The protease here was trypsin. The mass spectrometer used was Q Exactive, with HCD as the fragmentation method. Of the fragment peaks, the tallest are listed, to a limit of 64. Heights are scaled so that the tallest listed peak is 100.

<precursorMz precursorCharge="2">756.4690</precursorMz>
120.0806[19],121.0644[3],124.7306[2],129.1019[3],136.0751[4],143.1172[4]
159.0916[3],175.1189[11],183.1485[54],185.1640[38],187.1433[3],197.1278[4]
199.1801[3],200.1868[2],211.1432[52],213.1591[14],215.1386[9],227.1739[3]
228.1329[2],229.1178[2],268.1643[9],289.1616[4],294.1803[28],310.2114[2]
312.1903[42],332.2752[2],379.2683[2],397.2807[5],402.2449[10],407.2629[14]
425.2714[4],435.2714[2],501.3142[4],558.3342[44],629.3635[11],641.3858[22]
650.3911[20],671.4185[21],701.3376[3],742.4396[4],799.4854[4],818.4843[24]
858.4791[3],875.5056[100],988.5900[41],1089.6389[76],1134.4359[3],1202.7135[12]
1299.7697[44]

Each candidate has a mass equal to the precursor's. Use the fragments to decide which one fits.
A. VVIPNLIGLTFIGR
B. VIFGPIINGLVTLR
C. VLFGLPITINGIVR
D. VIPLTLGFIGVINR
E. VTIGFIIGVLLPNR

D; VIPLTLGFIGVINR. Match counts for b and y ions: 1 for A, 4 for B, 6 for C, 15 for D and 2 for E.

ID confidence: 0.99
Peak annotations:
Imm-F 120.0806
y1 175.1189
int IP-CO 183.1485
a2 185.1640
int LT-CO 187.1433
int LT-H2O 197.1278
int IP 211.1432
b2 213.1591
int LT 215.1386
int IN 228.1329
y2 289.1616
int PLT-H2O 294.1803
b3 310.2114
int PLT 312.1903
y3 402.2449
int IPLT 425.2714
y4 501.3142
y5 558.3342
int PLTLGF 629.3635
y12-H2O²⁺ 641.3858
y12²⁺ 650.3911
y6 671.4185
y7 818.4843
y8-NH3 858.4791
y8 875.5056
y9 988.5900
y10 1089.6389
y11 1202.7135
y12 1299.7697